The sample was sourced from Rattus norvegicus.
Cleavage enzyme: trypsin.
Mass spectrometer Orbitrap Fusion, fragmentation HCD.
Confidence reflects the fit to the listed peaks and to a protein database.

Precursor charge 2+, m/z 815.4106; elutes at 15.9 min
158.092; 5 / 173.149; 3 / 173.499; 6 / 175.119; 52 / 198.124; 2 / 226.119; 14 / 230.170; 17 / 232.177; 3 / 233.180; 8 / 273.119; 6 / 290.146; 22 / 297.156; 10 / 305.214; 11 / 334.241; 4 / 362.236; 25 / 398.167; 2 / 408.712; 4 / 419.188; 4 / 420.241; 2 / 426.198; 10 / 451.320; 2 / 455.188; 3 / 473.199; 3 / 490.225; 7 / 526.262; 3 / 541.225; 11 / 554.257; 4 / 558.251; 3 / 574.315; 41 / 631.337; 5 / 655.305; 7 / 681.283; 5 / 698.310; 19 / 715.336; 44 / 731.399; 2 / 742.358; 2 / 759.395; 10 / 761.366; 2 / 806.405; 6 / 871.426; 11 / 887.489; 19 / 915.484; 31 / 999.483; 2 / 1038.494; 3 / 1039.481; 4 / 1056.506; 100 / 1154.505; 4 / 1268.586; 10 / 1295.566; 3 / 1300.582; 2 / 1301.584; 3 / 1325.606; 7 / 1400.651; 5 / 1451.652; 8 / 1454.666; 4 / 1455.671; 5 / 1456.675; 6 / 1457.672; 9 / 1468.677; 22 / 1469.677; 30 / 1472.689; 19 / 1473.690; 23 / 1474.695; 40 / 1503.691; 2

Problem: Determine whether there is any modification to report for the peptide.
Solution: Yes. Reportable: a TMTpro tag on the N-terminus.

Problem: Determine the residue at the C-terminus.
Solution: R = arginine.

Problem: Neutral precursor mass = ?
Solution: 1628.807 Da. Working: subtract the proton mass 1.00728 from the m/z, then multiply by 2.

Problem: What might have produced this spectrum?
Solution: (+304.21)-GPDGQGVPQAEDR 99%

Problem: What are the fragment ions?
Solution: 158.092 (y(1)-NH3), 175.119 (y(1)), 198.124 (internal PQ-CO), 226.119 (internal PQ), 273.119 (y(2)-NH3), 290.146 (y(2)), 297.156 (internal PQA), 305.214 (intact tag), 334.241 (a(1)), 362.236 (b(1)), 398.167 (internal PDGQ), 419.188 (y(3)), 426.198 (internal PQAE), 455.188 (internal PDGQG), 473.199 (y(4)-NH3), 490.225 (y(4)), 541.225 (internal PQAED), 554.257 (internal PDGQGV), 574.315 (b(3)), 631.337 (b(4)), 698.310 (y(6)-NH3), 715.336 (y(6)), 731.399 (a(5)), 759.395 (b(5)), 806.405 (parent-H2O++), 871.426 (y(8)), 887.489 (a(7)), 915.484 (b(7)), 999.483 (y(9)), 1038.494 (y(10)-H2O), 1039.481 (y(10)-NH3), 1056.506 (y(10)), 1154.505 (y(11)-NH3), 1268.586 (y(12))

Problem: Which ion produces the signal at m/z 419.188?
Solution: At m/z 419.188 the ion is y(3), which denotes the last 3 residues (EDR), charge 1+.

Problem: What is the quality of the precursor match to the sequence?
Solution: The computed m/z is 815.4112; the error is therefore -0.8 ppm.

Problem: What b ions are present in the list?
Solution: b1, b3, b4, b5 and b7.

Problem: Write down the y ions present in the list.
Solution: y1, y2, y3, y4, y6, y8, y9, y10 and y12.